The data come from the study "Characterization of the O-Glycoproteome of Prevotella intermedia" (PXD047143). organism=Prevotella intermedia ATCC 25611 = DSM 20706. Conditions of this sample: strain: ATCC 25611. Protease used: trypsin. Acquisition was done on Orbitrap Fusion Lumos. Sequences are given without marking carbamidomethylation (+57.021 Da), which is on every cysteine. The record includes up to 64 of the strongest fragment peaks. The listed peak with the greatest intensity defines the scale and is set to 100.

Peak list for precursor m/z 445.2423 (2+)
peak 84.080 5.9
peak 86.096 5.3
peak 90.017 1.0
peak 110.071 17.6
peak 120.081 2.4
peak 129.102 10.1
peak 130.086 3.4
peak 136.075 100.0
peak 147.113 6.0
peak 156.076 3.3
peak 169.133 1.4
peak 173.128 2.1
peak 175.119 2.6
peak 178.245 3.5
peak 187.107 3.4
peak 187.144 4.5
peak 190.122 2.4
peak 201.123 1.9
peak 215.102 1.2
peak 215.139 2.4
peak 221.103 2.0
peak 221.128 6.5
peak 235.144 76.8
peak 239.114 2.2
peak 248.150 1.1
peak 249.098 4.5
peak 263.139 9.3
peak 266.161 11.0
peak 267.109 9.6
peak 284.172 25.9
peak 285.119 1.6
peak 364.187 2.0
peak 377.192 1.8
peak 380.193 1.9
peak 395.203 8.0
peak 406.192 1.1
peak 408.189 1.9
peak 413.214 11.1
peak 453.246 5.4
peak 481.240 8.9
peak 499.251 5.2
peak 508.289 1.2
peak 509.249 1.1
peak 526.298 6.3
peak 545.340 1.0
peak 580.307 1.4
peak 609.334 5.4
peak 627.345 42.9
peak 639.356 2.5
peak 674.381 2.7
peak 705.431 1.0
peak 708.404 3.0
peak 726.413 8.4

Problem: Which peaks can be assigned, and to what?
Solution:
m/z 147.11: y1 +K
m/z 284.17: y2 +H
m/z 413.21: y3 +E
m/z 526.30: y4 +I
m/z 627.35: y5 +T
m/z 726.41: y6 +V
m/z 263.14: b2 +YV
m/z 364.19: b3 +T
m/z 129.10: y1-H2O
m/z 130.09: y1-NH3
m/z 266.16: y2-H2O
m/z 395.20: y3-H2O
m/z 508.29: y4-H2O
m/z 609.33: y5-H2O
m/z 708.40: y6-H2O
m/z 235.14: a2
m/z 173.13: int(VT-CO)
m/z 187.14: int(TI-CO)
m/z 201.12: int(VT)
m/z 215.14: int(TI)
m/z 239.11: int(EH-CO)
m/z 249.10: int(EH-H2O)
m/z 267.11: int(EH)
m/z 380.19: int(IEH)
m/z 481.24: int(TIEH)
m/z 84.08: K-NH3 immonium
m/z 86.10: L/I immonium
m/z 110.07: H immonium
m/z 136.08: Y immonium

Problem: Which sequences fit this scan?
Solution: YVTIEHK
Assignment confidence: firm, 99%

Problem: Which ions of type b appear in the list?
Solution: b2 and b3.

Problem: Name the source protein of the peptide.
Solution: Methyltransferase (PI172_2002, A0AAD1BK34), residues 294 to 300 (shared; other genes: 11).

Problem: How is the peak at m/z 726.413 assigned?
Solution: m/z 726.413 represents y6, namely the last 6 residues (VTIEHK), charge 1+.

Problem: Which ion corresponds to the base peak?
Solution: For m/z 136.075, the assignment is Y immonium: the immonium ion of tyrosine.